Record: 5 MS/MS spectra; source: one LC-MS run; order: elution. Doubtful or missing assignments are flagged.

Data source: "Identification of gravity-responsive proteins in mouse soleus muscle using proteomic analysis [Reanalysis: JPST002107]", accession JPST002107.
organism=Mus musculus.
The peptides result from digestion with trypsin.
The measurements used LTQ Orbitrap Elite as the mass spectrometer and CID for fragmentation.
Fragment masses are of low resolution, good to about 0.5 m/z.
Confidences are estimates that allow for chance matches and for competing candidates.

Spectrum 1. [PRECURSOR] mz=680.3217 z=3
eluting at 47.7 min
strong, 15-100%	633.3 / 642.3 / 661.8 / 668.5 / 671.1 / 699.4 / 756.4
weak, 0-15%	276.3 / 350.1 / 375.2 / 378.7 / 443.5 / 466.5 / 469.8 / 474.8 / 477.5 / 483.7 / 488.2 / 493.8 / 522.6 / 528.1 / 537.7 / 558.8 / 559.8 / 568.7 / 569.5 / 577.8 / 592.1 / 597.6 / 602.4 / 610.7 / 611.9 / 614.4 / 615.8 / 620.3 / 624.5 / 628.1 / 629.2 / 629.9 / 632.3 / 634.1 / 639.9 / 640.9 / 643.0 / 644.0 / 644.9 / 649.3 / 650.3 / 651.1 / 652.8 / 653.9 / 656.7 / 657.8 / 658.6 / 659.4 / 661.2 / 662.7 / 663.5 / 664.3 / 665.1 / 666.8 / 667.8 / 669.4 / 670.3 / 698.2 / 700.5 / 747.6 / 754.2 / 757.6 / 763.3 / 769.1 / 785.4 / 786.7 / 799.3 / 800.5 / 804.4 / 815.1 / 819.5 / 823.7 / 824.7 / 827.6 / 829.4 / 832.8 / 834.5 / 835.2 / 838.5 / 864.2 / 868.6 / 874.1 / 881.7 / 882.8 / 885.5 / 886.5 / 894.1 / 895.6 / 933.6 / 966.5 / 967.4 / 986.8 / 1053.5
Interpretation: (cam)-AADKDTC(cam)FSTEGPNLVTR
Reliability: speculative, 35%
Lower-ranked matches: AADK(cam)DTC(cam)FSTEGPNLVTR - speculative, 20%; AADKD(cam)TC(cam)FSTEGPNLVTR - speculative, 10%; AAD(cam)KDTC(cam)FSTEGPNLVTR - speculative, 5%
Fragment matches, taking the likeliest candidate:
y7 756.4
b11-H2O++ 633.3
b12++ 671.1
y6 699.4
b12-H2O++ 661.8
b11++ or b6-NH3 642.3
y7 isotope 757.6
y8 885.5
b10-H2O++ 568.7
y6 isotope 700.5
b6 659.4
y8 isotope 886.5
b8 966.5
y2 276.3
b9 1053.5
b8 isotope 967.4

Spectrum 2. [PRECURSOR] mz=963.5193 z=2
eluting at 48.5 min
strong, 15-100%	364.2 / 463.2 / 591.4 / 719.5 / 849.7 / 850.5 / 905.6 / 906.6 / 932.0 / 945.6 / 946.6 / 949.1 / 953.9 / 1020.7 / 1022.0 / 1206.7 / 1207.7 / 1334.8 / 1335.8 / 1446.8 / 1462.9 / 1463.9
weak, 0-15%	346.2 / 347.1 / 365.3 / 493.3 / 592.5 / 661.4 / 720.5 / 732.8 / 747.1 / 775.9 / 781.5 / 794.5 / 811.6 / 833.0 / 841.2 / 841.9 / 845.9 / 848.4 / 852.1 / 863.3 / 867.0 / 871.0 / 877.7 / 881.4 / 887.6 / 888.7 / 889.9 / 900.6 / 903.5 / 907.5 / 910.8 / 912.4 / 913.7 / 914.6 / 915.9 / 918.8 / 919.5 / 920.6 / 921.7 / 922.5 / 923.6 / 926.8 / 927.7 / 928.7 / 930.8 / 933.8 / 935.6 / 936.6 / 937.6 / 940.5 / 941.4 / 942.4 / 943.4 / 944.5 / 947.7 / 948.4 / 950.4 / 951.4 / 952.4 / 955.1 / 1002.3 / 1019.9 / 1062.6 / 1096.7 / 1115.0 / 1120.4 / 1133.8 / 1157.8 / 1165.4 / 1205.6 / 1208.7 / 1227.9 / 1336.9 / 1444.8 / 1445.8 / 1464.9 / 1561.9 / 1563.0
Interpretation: LIHVQKWN(deam)GQETTLTR isolated at M+1
Reliability: fair, 80%
Lower-ranked matches: LIHVQKWNGQ(deam)ETTLTR isolated at M+1 - speculative, 5%
Protein: Fatty acid-binding protein, heart (Fabp3, P11404) | Taxon: Mus musculus
Fragment matches, taking the likeliest candidate:
y8 or b7 905.6
y10 1206.7
y9 or b8 1020.7
y10 isotope 1207.7
y11 1334.8
b3 364.2
y12 1462.9
y11 isotope 1335.8
y5 or b5 591.4
precursor-H2O++ 953.9
b6 719.5
y12 isotope 1463.9
b4 463.2
y12-NH3 isotope 1446.8
b7-H2O 887.6
y12-NH3 1445.8
y13 isotope 1563.0
y13 1561.9
y14-H2O++ 841.2
b3-H2O 346.2
b3 isotope 365.3
y12-H2O 1444.8
y7 848.4
b10 1205.6
a7 877.7

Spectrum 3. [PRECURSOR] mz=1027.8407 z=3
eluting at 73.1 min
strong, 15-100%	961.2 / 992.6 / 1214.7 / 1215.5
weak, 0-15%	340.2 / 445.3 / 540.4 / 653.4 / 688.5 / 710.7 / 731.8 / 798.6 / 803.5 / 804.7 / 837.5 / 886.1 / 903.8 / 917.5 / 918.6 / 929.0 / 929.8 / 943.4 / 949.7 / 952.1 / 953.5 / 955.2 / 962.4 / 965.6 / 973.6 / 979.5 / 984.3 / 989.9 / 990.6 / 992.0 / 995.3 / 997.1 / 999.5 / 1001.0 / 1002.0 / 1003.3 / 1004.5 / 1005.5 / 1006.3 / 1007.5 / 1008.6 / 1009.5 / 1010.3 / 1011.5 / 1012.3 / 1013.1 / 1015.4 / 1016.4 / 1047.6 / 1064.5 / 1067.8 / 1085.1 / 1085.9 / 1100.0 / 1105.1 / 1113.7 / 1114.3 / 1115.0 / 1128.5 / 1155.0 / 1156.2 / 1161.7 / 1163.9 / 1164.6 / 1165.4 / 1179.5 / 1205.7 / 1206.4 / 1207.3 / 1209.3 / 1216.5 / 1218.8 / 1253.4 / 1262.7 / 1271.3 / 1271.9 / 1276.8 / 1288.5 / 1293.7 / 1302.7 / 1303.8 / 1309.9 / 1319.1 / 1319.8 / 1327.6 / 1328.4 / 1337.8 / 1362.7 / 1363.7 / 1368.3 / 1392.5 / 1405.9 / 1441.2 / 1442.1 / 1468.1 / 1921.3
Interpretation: unidentified

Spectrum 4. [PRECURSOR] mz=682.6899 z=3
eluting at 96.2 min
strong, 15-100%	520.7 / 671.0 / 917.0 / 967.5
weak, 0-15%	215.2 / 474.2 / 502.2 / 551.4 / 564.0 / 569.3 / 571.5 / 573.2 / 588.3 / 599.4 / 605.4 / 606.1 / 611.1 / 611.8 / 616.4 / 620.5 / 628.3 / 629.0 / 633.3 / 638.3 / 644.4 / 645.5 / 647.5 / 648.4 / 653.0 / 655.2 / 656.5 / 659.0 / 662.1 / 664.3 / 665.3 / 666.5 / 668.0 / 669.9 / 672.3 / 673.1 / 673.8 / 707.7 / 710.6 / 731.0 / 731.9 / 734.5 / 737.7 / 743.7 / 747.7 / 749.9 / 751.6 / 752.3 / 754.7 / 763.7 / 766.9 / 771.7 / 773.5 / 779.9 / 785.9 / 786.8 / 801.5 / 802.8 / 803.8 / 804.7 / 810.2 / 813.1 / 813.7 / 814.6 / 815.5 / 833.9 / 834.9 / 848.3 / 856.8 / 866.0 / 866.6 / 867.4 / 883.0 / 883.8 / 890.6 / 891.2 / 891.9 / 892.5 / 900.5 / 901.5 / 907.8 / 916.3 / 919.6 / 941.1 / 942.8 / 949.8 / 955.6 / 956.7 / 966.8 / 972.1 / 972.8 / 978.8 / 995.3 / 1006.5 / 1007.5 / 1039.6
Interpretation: DFASVLTN(deam)ASPQAVNLLER
Reliability: speculative, 35%
Lower-ranked matches: DFASVLTNASPQAVNLLER isolated at M+1 - speculative, 25%; DFASVLTNASPQ(deam)AVNLLER - speculative, 20%; DFASVLTNASPQAVN(deam)LLER - speculative, 10%
Protein: Mitogen-activated protein kinase 12 (Mapk12, O08911) | Taxon: Mus musculus
Fragment matches, taking the likeliest candidate:
y9++ 520.7
y14++ 763.7
a6 605.4
b6 633.3
y5 644.4
y5 isotope 645.5
y7 814.6
y9 1039.6

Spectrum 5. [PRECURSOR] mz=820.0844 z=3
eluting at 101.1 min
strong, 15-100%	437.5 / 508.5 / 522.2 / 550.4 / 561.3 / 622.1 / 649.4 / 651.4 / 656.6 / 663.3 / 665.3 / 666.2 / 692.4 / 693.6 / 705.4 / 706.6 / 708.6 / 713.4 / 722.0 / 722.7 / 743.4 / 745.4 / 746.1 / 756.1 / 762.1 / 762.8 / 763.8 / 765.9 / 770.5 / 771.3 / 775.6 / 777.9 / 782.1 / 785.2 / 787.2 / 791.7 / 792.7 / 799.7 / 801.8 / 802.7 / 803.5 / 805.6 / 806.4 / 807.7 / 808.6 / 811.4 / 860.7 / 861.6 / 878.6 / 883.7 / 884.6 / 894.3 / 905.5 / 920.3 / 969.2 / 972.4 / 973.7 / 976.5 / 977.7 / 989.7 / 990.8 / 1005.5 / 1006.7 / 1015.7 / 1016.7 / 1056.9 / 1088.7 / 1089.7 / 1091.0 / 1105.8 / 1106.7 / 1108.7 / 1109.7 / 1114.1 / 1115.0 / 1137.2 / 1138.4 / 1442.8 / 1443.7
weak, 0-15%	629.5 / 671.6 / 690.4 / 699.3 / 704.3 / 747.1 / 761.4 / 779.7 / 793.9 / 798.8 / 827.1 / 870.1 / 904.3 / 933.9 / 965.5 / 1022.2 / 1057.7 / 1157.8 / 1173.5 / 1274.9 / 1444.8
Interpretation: unidentified